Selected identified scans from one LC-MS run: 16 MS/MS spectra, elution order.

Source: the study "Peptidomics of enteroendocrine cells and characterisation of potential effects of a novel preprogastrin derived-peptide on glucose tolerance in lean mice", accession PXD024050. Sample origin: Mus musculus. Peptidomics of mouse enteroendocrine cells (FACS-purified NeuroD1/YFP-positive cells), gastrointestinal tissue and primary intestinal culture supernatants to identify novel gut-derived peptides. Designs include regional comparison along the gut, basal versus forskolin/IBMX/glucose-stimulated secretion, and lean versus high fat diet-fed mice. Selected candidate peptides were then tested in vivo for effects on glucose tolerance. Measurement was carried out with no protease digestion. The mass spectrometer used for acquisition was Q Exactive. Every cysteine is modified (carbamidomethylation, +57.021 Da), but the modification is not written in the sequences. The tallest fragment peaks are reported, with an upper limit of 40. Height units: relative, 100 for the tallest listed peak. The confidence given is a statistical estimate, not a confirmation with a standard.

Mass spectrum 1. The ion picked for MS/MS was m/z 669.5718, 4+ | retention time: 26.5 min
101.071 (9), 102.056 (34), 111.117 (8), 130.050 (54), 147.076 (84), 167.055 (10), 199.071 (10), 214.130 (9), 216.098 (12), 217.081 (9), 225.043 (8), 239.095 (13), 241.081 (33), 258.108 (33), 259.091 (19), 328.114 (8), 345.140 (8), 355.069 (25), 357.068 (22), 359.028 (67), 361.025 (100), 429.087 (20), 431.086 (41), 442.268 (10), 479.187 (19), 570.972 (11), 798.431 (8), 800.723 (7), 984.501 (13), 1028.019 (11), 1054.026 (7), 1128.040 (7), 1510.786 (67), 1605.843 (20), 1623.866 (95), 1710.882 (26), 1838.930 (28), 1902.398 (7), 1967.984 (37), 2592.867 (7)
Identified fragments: 101.071 immonium Q | 102.056 immonium E | 130.050 y1-NH3 | 147.076 y1 | 199.071 internal ES-H2O | 214.130 b2 | 216.098 internal SQ | 217.081 internal ES | 258.108 y2-H2O | 259.091 y2-NH3 | 345.140 internal SQE | 570.972 b15+++ | 800.723 b21+++ | 984.501 b17++ | 1028.019 b18++ | 1510.786 b13 | 1605.843 b14-H2O | 1623.866 b14 | 1710.882 b15 | 1967.984 b17
Candidate: GRPKKLEKEEEEGISQESSEEEQ
How sure: strong
PTMs: none | Calculated mass: 2674.2570 Da | Neutral mass: 2674.258 Da

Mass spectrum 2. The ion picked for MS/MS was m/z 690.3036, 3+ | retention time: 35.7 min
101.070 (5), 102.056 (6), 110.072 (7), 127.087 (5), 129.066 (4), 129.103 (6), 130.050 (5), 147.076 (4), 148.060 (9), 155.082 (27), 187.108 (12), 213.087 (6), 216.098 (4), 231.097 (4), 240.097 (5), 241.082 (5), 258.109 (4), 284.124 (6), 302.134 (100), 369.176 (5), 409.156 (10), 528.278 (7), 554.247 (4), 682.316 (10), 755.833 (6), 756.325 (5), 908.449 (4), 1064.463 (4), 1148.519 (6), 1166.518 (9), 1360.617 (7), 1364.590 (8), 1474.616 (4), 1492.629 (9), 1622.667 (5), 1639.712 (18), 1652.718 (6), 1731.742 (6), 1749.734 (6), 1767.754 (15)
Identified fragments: 101.070 immonium Q | 102.056 immonium E | 110.072 immonium H | 127.087 internal PG-CO | 130.050 y1-H2O | 148.060 y1 | 155.082 internal PG | 213.087 b2 | 216.098 internal TN | 231.097 internal ET | 240.097 internal EQ-H2O | 258.109 internal EQ | 284.124 y3-H2O | 302.134 y3 | 682.316 b12-H2O++ | 755.833 b13++ | 1148.519 b10-H2O | 1166.518 b10 | 1364.590 b12-NH3 | 1622.667 b14-NH3 | 1639.712 b14 | 1749.734 b15-H2O | 1767.754 b15
Candidate: DPIHKTDEETNTEEQPGE
How sure: strong
PTMs: none | Calculated mass: 2067.8869 Da | Neutral mass: 2067.889 Da

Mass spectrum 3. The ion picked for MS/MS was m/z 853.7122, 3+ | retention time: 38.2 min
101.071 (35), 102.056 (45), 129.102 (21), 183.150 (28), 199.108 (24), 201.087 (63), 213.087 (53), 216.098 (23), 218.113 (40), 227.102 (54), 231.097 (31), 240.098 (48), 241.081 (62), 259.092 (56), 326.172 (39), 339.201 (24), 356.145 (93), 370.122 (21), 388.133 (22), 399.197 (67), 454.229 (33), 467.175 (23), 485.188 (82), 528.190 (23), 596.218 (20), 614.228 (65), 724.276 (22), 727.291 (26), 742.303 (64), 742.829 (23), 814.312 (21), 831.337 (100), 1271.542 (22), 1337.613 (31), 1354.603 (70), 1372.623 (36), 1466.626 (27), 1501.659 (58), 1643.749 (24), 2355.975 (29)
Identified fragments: 101.071 immonium Q | 102.056 immonium E | 201.087 y2-NH3 | 213.087 b2 | 218.113 y2 | 326.172 b3 | 339.201 internal PIQ | 356.145 internal PEE | 370.122 internal EEE-H2O | 388.133 internal EEE | 454.229 b4 | 485.188 internal PEEE | 614.228 internal PEEEE | 742.829 b13-NH3++ | 814.312 y7-NH3 | 831.337 y7 | 1354.603 b12-H2O | 1372.623 b12 | 1501.659 b13
Candidate: DPIQKTDEETNTEVQPEEEEQA
How sure: strong
PTMs: none | Calculated mass: 2558.1144 Da | Neutral mass: 2558.115 Da

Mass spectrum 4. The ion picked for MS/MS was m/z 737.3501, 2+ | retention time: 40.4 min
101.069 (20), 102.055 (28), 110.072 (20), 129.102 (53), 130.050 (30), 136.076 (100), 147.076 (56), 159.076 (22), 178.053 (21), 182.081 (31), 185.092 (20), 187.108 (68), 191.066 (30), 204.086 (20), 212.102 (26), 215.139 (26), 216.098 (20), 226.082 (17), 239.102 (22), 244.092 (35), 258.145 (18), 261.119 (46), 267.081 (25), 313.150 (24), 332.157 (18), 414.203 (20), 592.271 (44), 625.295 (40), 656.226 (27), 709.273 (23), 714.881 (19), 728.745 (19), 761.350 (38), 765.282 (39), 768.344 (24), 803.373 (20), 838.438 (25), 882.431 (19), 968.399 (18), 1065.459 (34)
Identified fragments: 101.069 immonium Q | 130.050 y1-NH3 | 136.076 immonium Y | 147.076 y1 | 159.076 b2 | 244.092 y2-NH3 | 258.145 b3 | 261.119 y2 | 313.150 internal PSQ | 332.157 y3 | 592.271 y5 | 625.295 internal PSQTPN | 803.373 y7 | 882.431 b9
Candidate: TGVPSQTPNPYANQ
How sure: very strong
PTMs: none | Calculated mass: 1472.6896 Da | Neutral mass: 1472.686 Da

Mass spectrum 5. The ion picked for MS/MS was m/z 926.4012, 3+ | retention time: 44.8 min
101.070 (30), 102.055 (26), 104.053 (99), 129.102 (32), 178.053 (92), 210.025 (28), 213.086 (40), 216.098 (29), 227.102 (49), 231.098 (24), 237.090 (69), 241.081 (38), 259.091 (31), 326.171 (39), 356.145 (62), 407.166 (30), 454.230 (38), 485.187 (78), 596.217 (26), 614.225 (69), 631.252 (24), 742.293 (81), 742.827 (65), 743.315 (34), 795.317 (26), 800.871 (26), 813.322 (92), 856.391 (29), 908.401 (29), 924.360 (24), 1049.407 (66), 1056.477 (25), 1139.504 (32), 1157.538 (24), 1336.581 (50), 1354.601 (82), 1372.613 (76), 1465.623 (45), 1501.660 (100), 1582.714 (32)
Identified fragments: 101.070 immonium Q | 102.055 immonium E | 104.053 immonium M | 213.086 b2 | 216.098 internal TN | 227.102 internal PE | 231.098 internal ET | 237.090 y2 | 241.081 internal EE-H2O | 259.091 internal EE | 326.171 b3 | 356.145 internal PEE | 454.230 b4 | 485.187 internal PEEE | 614.225 internal PEEEE | 742.827 b13-NH3++ | 800.871 b14++ | 856.391 b15-NH3++ | 1049.407 y9 | 1056.477 b9 | 1139.504 b10-H2O | 1157.538 b10 | 1336.581 b23++ | 1354.601 b12-H2O | 1372.613 b12 | 1501.660 b13 | 1582.714 b14-H2O
Candidate: DPIQKTDEETNTEVQPEEEEQAMS
How sure: strong
PTMs: none | Calculated mass: 2776.1869 Da | Neutral mass: 2776.182 Da

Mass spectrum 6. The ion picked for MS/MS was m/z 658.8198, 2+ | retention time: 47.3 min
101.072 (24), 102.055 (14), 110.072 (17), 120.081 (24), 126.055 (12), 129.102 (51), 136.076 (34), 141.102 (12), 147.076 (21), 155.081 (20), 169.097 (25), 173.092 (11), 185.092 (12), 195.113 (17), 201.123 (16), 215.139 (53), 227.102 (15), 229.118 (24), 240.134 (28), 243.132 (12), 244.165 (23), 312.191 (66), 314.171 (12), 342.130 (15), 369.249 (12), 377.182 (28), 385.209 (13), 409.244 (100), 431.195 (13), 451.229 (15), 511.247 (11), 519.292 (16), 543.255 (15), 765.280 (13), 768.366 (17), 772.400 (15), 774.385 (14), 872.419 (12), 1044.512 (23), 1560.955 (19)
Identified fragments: 101.072 immonium Q | 102.055 immonium E | 136.076 immonium Y | 201.123 a2 | 215.139 y2 | 229.118 b2 | 312.191 y3 | 409.244 y4
Candidate: VETTEGYQPPPV
How sure: strong
PTMs: none | Calculated mass: 1315.6296 Da | Neutral mass: 1315.625 Da

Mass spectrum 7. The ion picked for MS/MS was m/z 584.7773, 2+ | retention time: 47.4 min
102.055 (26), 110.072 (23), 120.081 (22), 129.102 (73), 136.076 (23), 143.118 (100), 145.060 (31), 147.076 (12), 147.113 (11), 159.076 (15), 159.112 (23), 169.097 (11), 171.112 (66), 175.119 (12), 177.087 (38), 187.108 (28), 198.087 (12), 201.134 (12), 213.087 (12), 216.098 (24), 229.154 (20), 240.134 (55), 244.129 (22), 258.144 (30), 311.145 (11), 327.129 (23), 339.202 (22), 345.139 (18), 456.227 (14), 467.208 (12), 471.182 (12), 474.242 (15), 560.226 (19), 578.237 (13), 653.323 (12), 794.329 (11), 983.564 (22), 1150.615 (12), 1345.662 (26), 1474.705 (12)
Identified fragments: 102.055 immonium E | 120.081 immonium F | 143.118 a2 | 145.060 internal GS | 159.076 y2-H2O | 159.112 internal VS-CO | 169.097 internal VS-H2O | 171.112 b2 | 177.087 y2 | 187.108 internal VS | 216.098 y3-H2O | 240.134 b3-H2O | 258.144 b3 | 339.202 b4-H2O | 345.139 y4-H2O | 560.226 y7-H2O | 578.237 y7 | 794.329 y9-H2O
Candidate: AVSVSFGGTEGSA
How sure: strong
PTMs: none | Calculated mass: 1167.5408 Da | Neutral mass: 1167.540 Da

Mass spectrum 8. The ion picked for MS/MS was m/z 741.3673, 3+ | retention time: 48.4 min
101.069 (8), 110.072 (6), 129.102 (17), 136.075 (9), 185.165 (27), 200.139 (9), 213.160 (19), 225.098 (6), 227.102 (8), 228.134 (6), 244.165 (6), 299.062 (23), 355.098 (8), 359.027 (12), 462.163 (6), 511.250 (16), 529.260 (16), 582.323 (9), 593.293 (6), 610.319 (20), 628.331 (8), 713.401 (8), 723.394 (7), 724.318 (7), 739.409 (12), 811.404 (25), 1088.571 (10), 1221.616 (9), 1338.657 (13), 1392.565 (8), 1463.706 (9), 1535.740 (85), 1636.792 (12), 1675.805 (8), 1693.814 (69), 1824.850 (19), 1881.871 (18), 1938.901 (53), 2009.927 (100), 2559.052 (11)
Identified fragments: 185.165 a2 | 213.160 b2 | 227.102 internal EP | 1535.740 y14 | 1636.792 y15 | 1675.805 y16-H2O | 1693.814 y16 | 1824.850 y17 | 1881.871 y18 | 1938.901 y19 | 2009.927 y20
Candidate: VLAGGMGTPSEEEPSRPSPAPR
How sure: strong
PTMs: none | Calculated mass: 2221.0797 Da | Neutral mass: 2221.080 Da

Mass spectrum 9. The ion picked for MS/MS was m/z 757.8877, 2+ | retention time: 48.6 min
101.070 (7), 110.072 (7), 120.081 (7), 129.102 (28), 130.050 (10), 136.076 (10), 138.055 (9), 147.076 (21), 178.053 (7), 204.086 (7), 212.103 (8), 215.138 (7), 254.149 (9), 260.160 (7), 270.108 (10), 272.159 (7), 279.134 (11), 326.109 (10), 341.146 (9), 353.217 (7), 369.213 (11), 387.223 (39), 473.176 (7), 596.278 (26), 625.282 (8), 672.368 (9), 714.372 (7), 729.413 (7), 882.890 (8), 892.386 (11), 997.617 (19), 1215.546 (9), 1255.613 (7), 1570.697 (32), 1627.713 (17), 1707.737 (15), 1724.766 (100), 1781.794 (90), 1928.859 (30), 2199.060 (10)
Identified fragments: 101.070 immonium Q | 130.050 y1-NH3 | 147.076 y1 | 260.160 y2 | 714.372 b6 | 1255.613 b11
Candidate: KVEEEVINDQALQ
How sure: strong
PTMs: none | Calculated mass: 1513.7624 Da | Neutral mass: 1513.761 Da

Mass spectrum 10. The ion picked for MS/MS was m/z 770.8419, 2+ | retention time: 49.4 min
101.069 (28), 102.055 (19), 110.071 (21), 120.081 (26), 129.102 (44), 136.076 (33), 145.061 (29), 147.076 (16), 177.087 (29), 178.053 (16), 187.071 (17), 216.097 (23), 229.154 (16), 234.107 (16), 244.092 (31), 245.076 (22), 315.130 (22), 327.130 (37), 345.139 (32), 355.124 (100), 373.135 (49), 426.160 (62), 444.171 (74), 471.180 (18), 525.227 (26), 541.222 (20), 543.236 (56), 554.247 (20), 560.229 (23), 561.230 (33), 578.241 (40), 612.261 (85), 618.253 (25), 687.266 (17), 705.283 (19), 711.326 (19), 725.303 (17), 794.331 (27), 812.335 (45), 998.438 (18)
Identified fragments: 101.069 immonium Q | 102.055 a1 | 120.081 immonium F | 145.061 internal GS | 177.087 y2 | 187.071 internal EG | 216.097 y3-H2O | 234.107 y3 | 244.092 internal DQ | 245.076 b2 | 315.130 internal DQA | 345.139 a3 | 355.124 b3-H2O | 373.135 b3 | 426.160 b4-H2O | 444.171 b4 | 525.227 b5-H2O | 543.236 b5 | 560.229 y7-H2O | 578.241 y7 | 612.261 b6-H2O | 711.326 b7-H2O | 725.303 y8 | 794.331 y9-H2O | 812.335 y9 | 998.438 y11
Candidate: EDQAVSVSFGGTEGSA
How sure: very strong
PTMs: none | Calculated mass: 1539.6689 Da | Neutral mass: 1539.669 Da

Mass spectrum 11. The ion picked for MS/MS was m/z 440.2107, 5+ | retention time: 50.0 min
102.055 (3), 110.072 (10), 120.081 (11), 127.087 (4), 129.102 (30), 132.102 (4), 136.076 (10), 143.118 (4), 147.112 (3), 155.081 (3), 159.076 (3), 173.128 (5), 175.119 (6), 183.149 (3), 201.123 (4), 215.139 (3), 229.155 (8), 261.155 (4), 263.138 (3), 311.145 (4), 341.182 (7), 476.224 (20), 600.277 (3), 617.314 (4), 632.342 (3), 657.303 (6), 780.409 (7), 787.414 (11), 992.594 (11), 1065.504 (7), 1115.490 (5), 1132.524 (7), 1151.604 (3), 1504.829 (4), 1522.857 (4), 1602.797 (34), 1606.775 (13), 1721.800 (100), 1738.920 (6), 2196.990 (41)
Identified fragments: 120.081 immonium F | 136.076 immonium Y | 175.119 y1 | 476.224 b4 | 617.314 y6 | 787.414 y8 | 1065.504 y10 | 1115.490 b10-NH3 | 1132.524 b10 | 1606.775 y15 | 1721.800 y16
Candidate: GRFDDRGRGDYDGIGGRGDR
How sure: strong
PTMs: none | Calculated mass: 2196.0169 Da | Neutral mass: 2196.017 Da

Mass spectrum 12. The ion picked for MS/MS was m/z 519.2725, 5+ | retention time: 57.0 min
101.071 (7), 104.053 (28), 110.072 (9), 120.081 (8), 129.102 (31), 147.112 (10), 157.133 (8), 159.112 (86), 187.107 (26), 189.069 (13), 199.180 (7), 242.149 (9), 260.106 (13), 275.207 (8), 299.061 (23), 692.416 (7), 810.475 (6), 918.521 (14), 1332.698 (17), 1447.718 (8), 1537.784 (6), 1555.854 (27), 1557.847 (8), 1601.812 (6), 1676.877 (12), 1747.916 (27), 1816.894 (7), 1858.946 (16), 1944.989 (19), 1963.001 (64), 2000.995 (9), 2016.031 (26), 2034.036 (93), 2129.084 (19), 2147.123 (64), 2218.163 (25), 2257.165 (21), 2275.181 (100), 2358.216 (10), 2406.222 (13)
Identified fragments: 101.071 immonium Q | 104.053 immonium M | 129.102 y1-H2O | 147.112 y1 | 159.112 a2 | 187.107 b2 | 189.069 internal MG | 242.149 internal GAL | 260.106 internal MGA | 275.207 y2 | 918.521 y7 | 1332.698 y11 | 1676.877 y14 | 1747.916 y15 | 1858.946 y16-NH3 | 1944.989 y17-H2O | 1963.001 y17 | 2016.031 y18-H2O | 2034.036 y18 | 2147.123 y19 | 2218.163 y20 | 2257.165 y21-H2O | 2275.181 y21 | 2406.222 y22
Candidate: SVMGALASQATKDGKNDKKEEEKK
How sure: very strong
PTMs: none | Calculated mass: 2591.3225 Da | Neutral mass: 2591.326 Da

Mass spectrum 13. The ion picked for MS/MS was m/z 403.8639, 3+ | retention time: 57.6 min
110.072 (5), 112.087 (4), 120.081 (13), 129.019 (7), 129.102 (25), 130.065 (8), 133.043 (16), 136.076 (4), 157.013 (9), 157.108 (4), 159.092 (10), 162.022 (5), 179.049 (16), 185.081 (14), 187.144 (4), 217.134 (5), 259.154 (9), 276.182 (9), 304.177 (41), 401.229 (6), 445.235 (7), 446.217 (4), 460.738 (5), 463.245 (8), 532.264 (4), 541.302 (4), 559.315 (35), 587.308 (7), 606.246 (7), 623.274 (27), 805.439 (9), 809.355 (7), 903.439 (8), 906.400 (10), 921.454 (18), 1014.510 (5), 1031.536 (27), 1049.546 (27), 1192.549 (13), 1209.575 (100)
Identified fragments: 112.087 immonium R-NH3 | 120.081 immonium F | 133.043 immonium C(cam) | 159.092 immonium W | 179.049 y1 | 276.182 a2 | 304.177 b2 | 401.229 b3 | 445.235 y3-H2O | 446.217 y3-NH3 | 463.245 y3 | 559.315 a4 | 587.308 b4 | 606.246 y4-NH3 | 623.274 y4 | 809.355 y5 | 903.439 b6 | 906.400 y6 | 1014.510 b7-NH3 | 1031.536 b7 | 1209.575 p
Candidate: RFPWCRKC
How sure: very strong
PTMs: only the fixed ones | Calculated mass: 1208.5695 Da | Neutral mass: 1208.570 Da

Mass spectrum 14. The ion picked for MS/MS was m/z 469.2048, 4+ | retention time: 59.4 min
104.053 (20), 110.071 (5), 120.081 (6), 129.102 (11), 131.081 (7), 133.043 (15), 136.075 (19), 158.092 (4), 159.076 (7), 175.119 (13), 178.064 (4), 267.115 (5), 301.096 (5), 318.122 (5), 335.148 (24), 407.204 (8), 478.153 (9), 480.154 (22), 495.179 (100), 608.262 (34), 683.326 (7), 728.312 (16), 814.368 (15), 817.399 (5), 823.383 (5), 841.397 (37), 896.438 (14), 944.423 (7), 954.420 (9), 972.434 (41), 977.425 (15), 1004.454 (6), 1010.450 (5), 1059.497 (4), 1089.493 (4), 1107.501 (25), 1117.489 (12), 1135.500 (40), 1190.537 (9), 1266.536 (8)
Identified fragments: 104.053 immonium M | 110.071 immonium H | 131.081 a2 | 133.043 immonium C(cam) | 136.075 immonium Y | 158.092 y1-NH3 | 159.076 b2 | 175.119 y1 | 301.096 b3-H2O | 318.122 y2-NH3 | 335.148 y2 | 478.153 y3-NH3 | 495.179 y3 | 608.262 y4 | 728.312 b7 | 823.383 b8-H2O | 841.397 b8 | 954.420 b9-H2O | 972.434 b9 | 1107.501 a10 | 1117.489 b10-H2O | 1135.500 b10 | 1266.536 b11
Candidate: GTCSKGHLMYMLCCR
How sure: very strong
PTMs: only the fixed ones | Calculated mass: 1872.7926 Da | Neutral mass: 1872.790 Da

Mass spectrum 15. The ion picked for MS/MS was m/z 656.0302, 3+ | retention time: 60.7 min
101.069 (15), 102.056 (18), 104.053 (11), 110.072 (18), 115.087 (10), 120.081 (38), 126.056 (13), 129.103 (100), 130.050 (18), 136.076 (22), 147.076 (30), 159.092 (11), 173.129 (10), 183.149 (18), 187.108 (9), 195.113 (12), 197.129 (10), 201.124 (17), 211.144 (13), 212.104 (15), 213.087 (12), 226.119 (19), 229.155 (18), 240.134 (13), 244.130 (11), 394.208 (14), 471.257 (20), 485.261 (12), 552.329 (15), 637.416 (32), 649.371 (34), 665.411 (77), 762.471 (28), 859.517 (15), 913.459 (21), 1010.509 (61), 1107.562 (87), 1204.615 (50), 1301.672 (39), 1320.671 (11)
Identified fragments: 104.053 immonium M | 183.149 internal LP-CO | 195.113 internal PP | 211.144 internal LP | 552.329 b5 | 637.416 a6 | 665.411 b6 | 762.471 b7 | 859.517 b8 | 913.459 y9 | 1010.509 y10 | 1107.562 y11 | 1204.615 y12 | 1301.672 y13
Candidate: ARNLPLPPPPPPRGGDLMA
How sure: strong
PTMs: none | Calculated mass: 1965.0618 Da | Neutral mass: 1965.069 Da

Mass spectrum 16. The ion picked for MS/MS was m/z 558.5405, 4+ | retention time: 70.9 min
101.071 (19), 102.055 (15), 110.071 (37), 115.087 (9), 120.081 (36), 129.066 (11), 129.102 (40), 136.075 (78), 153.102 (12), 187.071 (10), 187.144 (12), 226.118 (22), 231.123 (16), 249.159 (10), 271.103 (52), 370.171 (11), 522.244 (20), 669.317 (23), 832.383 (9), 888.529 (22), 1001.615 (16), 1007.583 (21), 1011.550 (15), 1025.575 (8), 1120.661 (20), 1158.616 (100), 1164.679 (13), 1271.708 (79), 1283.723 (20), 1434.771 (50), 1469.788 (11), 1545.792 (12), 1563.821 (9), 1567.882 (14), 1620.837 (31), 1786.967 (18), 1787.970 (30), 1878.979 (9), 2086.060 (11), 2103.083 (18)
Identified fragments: 101.071 a2 | 102.055 immonium E | 110.071 immonium H | 120.081 immonium F | 129.066 b2 | 136.075 immonium Y | 187.071 internal GE | 226.118 b3 | 271.103 y2 | 370.171 internal PQGS | 1011.550 y8 | 1158.616 y9 | 1271.708 y10 | 1434.771 y11 | 1545.792 y12-H2O | 1563.821 y12 | 1620.837 y13 | 2086.060 y18-NH3 | 2103.083 y18
Candidate: GAPQGSLGEYLFERLTLKHD
How sure: strong
PTMs: none | Calculated mass: 2230.1382 Da | Neutral mass: 2230.133 Da